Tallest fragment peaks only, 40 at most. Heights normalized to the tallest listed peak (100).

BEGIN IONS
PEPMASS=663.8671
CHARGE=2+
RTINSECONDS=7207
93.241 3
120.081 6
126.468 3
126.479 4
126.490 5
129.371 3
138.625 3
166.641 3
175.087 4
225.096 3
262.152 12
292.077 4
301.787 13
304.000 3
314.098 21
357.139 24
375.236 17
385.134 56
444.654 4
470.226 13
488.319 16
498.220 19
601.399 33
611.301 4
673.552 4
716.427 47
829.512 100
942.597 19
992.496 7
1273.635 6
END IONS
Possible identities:
1. (-18.01)-ESDAIIDLLLSR - medium, 75%
Labelled peaks: 262.152: y2 | 375.236: y3 | 488.319: y4 | 601.399: y5 | 716.427: y6 | 829.512: y7 | 942.597: y8 | 314.098: b3 | 385.134: b4 | 498.220: b5 | 611.301: b6 | 357.139: a4 | 470.226: a5

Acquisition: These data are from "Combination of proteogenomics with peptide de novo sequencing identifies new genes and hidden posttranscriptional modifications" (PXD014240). Sample origin: Sordaria macrospora. Experimental condition: strain: R19027 (wild type); genotype: wild type; genome: PRJNA391581; material: mycelium; time: 7 days; medium: BMM liquid medium; method: trypsin digestion, pH 8. The digestion used trypsin.